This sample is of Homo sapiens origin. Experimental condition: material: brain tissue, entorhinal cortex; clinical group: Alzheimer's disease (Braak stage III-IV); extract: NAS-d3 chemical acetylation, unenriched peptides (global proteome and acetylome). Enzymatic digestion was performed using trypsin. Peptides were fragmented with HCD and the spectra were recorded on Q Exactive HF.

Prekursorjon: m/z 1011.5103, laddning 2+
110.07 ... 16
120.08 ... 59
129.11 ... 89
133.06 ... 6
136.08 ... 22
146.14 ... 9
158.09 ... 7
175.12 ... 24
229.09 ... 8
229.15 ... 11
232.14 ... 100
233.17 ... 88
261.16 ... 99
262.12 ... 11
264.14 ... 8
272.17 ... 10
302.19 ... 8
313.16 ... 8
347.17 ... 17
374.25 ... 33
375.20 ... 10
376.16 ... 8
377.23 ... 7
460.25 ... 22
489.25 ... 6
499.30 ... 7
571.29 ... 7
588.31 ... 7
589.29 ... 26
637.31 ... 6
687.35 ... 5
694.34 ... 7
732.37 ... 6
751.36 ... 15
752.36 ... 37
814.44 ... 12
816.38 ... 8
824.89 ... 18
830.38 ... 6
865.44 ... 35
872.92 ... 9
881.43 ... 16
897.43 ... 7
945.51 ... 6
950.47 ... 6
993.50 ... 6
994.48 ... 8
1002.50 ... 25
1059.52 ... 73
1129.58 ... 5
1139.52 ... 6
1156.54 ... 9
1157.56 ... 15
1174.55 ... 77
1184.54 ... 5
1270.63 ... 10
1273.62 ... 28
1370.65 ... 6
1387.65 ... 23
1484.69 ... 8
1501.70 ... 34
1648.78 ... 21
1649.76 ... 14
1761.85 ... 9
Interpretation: FILFNNVDGHLYELDGR (99%)
PTMs: none | Error: +2.7 ppm | Bonds covered: 15 of 16 | From protein: Ubiquitin carboxyl-terminal hydrolase isozyme L1 (UCHL1, P09936) | Species: Homo sapiens | Specificity: one end was not made by the enzyme
Peak annotations: 175.12: y1; 232.14: y2; 347.17: y3; 460.25: y4; 589.29: y5; 752.36: y6; 865.44: y7; 1002.50: y8; 1059.52: y9; 1174.55: y10; 1273.62: y11; 637.31: y11^2; 1387.65: y12; 694.34: y12^2; 1501.70: y13; 751.36: y13^2; 1648.78: y14; 824.89: y14^2; 1761.85: y15; 881.43: y15^2; 261.16: b2; 374.25: b3; 1157.56: b10; 158.09: y1-NH3; 571.29: y5-H2O; 1156.54: y10-H2O; 1484.69: y13-NH3; 816.38: y14-NH3^2; 872.92: y15-NH3^2; 732.37: b6-NH3; 233.17: a2; 1129.58: a10; 229.09: internal NN; 262.12: internal FN; 375.20: internal LFN; 376.16: internal FNN; 489.25: internal LFNN; 110.07: immonium H; 120.08: immonium F; 136.08: immonium Y